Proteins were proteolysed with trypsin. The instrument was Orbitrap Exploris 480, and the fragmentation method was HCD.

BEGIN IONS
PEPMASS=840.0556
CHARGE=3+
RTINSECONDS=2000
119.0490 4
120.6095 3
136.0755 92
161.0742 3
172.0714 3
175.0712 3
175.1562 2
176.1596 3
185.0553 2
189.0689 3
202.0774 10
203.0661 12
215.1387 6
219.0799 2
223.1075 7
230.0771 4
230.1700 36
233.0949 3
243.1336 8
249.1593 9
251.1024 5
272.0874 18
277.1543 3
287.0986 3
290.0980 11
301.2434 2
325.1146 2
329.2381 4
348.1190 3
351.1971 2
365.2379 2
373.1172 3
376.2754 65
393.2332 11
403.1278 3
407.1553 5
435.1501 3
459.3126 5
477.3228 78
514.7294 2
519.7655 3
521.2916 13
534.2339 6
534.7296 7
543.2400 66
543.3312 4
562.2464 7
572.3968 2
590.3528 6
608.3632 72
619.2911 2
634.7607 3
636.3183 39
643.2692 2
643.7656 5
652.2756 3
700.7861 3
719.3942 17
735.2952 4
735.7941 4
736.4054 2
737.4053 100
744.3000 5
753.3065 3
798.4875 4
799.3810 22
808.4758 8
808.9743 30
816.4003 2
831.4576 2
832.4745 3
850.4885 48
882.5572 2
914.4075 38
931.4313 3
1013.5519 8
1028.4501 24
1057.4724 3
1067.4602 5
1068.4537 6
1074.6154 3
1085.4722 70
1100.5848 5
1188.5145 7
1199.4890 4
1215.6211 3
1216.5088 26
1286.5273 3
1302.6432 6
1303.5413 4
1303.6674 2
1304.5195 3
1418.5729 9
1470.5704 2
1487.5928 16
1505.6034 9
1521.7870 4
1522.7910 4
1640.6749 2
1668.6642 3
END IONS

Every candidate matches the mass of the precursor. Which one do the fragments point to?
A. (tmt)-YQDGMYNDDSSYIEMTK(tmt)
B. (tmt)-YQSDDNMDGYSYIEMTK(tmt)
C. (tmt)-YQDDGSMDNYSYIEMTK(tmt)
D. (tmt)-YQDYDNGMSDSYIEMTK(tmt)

D fits best. b and y ions matched: 15 for A, 12 for B, 13 for C and 21 for D.

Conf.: confident
Matched peaks:
136.0755  imm. Y
161.0742  internal-GM-28
172.0714  internal-NG
175.0712  internal-SD-28
185.0553  internal-SD-18
189.0689  internal-GM
203.0661  internal-SD
215.1387  internal-IE-28
219.0799  internal-MS
223.1075  internal-SY-28
230.0771  internal-DN
230.1700  intact tag
233.0949  internal-MT
243.1336  internal-IE
249.1593  internal-YI-28
251.1024  internal-SY
272.0874  internal-SDS-18
277.1543  internal-YI
287.0986  internal-DNG
290.0980  internal-SDS
365.2379  a1
376.2754  y1
393.2332  b1
407.1553  internal-QDY
459.3126  y2-18
477.3228  y2
521.2916  b2
590.3528  y3-18
608.3632  y3
619.2911  b3-17
636.3183  b3
719.3942  y4-18
737.4053  y4
799.3810  b4
832.4745  y5-18
850.4885  y5
914.4075  b5
1013.5519  y6
1028.4501  b6
1057.4724  a7
1067.4602  b7-18
1068.4537  b7-17
1085.4722  b7
1100.5848  y7
1188.5145  a8
1199.4890  b8-17
1215.6211  y8
1216.5088  b8
1286.5273  b9-17
1302.6432  y9
1303.5413  b9
1418.5729  b10
1487.5928  b11-18
1505.6034  b11
1640.6749  a12
1668.6642  b12